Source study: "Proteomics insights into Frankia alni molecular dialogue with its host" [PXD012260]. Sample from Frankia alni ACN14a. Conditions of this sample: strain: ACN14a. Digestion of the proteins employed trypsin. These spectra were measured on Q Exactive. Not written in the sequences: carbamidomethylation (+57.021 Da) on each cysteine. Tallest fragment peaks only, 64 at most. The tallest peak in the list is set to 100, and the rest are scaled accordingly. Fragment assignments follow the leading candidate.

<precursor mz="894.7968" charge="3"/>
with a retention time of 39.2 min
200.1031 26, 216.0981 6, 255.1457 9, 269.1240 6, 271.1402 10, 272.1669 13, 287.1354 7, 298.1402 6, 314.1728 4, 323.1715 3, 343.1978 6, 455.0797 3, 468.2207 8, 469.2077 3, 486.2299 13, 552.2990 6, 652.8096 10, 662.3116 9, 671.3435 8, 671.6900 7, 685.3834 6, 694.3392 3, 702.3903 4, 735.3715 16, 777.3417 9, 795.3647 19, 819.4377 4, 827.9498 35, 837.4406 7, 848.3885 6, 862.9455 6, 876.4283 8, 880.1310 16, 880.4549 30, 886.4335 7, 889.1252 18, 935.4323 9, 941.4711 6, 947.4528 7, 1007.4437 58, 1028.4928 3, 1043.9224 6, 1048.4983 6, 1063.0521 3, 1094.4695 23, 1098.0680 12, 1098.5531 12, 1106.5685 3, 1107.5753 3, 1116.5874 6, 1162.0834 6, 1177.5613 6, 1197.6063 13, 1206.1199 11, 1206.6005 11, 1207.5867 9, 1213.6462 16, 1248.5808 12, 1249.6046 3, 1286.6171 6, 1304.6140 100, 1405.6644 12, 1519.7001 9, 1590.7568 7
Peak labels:
m/z 827.9498: y14(2+)
m/z 889.1252: parent-17(3+)
m/z 735.3715: b13(2+)
m/z 1213.6462: y11
m/z 272.1669: y2
m/z 1197.6063: b22-17(2+)
m/z 1098.0680: y19-17(2+)
m/z 1206.1199: b22(2+)
m/z 255.1457: y2-17
m/z 671.3435: b7
m/z 837.4406: y22(3+)
m/z 1116.5874: y10
m/z 1162.0834: y20-17(2+)
m/z 685.3834: y12(2+)
m/z 343.1978: b4
m/z 941.4711: y16-17(2+)
m/z 819.4377: y14-17(2+)
m/z 314.1728: AEL internal
m/z 1028.4928: b10
m/z 1106.5685: y19(2+)
Proposed peptide: TAVAQAELEDRERPGAFHTLAFPR
Reliability: 0.90
Modifications: none; Monoisotopic mass: 2681.3674 Da; Mass error: +0.4 ppm; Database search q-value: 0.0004; Protein match: Valine--tRNA ligase (valS, Q0RP11); Protein positions: 219-242; Organism: Frankia alni; Order taken from the database: T1-A2, V3-A4, A6-E7, L8-D10, R11-E12, G15-F22, P23-R24
Another precursor seems to contribute: AQANTPLSPDGTFAEDR (2+, m/z 895.42): b2 200.1031, b3 271.1402, b5 486.2299, y7 795.3647, b9 880.4549, y9 1007.4437, y10 1094.4695, y12 1304.6140, y13 1405.6644, y14 1519.7001